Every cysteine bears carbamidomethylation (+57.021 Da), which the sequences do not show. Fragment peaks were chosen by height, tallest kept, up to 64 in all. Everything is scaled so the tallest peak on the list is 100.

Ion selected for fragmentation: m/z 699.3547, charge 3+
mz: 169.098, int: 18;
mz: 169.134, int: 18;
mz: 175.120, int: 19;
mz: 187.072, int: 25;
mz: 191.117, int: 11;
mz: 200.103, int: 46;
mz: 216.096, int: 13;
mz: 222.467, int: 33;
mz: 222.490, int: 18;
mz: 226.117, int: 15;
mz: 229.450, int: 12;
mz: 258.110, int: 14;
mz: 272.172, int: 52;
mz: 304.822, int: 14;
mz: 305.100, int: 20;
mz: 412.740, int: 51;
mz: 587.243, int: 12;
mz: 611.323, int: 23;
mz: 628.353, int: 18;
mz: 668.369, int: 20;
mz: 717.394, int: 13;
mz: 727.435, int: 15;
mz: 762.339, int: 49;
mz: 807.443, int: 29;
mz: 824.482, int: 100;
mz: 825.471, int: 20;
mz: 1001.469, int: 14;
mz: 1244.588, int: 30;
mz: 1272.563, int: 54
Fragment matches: y1 +R 175.12, y2 +P 272.17, y5 +AER 628.35, y7 +PV 824.48, y7++ 412.74, b3 +AAG 200.10, b9 762.34, b12 +PAA 1001.47, y5-NH3 611.32, y7-NH3 807.44, int(AP) 169.10
Peptide: AAGETAAPAPAAAAEPVAERPR with a sodium ion in place of a proton (+21.982 Da); the site is not settled (0.40)
Neutral mass: 2095.042 Da

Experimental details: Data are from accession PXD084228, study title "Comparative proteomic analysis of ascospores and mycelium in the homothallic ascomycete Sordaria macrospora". Organism of origin: Sordaria macrospora. Conditions of this sample: genotype: wild type; medium: SWG medium. Digestion enzyme: trypsin. Which instrument and fragmentation? Q Exactive HF and HCD.